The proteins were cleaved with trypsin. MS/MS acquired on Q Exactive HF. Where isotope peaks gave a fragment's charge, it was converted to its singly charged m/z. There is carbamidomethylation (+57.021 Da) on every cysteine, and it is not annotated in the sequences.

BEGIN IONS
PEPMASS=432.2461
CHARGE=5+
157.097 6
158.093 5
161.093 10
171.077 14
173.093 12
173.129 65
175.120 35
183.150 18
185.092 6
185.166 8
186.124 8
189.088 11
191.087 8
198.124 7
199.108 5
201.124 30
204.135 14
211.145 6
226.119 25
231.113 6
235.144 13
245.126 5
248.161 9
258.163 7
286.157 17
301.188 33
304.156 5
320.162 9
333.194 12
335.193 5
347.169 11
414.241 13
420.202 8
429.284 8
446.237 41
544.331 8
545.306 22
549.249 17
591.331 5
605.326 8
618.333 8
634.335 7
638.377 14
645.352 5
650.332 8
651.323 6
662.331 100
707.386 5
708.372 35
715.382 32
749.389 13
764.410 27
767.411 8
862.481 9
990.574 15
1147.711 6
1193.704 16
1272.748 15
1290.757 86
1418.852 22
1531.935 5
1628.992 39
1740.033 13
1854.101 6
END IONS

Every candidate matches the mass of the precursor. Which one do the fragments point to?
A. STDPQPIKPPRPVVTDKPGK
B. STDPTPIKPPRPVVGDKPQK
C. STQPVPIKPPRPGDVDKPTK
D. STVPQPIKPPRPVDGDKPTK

Answer: A, STDPQPIKPPRPVVTDKPGK.

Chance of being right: 99%
Peaks accounted for: 161.093 = a2+, 171.077 = b2-H2O+, 186.124 = y2-H2O+, 189.088 = b2+, 204.135 = y2+, 301.188 = y3+, 429.284 = y4+, 645.352 = y6+, 1193.704 = y11+, 1272.748 = y12-H2O+, 1290.757 = y12+, 1418.852 = y13+, 1531.935 = y14+, 1628.992 = y15+, 1740.033 = y16-NH3+, 1854.101 = y17+